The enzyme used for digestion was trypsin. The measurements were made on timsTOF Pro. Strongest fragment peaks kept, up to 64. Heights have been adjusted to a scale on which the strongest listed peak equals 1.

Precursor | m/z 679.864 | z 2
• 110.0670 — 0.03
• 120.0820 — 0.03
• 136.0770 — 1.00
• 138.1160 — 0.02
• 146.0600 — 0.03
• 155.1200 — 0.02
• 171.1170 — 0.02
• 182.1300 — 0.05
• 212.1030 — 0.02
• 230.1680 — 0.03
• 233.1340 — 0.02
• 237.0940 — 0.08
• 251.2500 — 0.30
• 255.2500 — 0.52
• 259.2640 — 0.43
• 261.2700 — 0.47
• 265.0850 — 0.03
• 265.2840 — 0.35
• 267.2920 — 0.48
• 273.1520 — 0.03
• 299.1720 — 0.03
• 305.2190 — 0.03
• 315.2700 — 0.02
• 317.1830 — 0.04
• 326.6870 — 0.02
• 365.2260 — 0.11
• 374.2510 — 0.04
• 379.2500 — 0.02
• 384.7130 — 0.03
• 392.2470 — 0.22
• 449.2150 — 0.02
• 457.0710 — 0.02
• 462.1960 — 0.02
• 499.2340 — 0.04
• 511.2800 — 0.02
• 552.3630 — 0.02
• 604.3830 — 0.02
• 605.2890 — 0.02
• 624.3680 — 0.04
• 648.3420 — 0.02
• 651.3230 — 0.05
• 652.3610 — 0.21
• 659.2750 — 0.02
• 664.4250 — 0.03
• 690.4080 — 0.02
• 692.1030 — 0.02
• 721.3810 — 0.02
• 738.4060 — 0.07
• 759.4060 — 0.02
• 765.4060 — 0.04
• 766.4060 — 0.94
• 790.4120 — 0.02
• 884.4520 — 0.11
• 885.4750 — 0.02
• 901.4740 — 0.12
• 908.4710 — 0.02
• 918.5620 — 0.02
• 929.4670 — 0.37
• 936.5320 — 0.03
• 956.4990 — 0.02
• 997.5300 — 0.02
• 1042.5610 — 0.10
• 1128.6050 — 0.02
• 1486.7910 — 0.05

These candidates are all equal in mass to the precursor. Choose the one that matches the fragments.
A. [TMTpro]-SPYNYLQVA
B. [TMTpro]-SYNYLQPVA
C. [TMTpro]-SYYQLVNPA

Choice A, [TMTpro]-SPYNYLQVA. b and y ions that find a matching peak: 6 for A, 1 for B and 1 for C.

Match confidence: 95%
Fragment matches:
- 136.08: Imm-Y
- 299.17: y3-H2O
- 317.18: y3
- 392.25: b1
- 624.37: a3
- 652.36: b3
- 738.41: a4
- 766.41: b4
- 901.47: a5
- 929.47: b5
- 1042.56: b6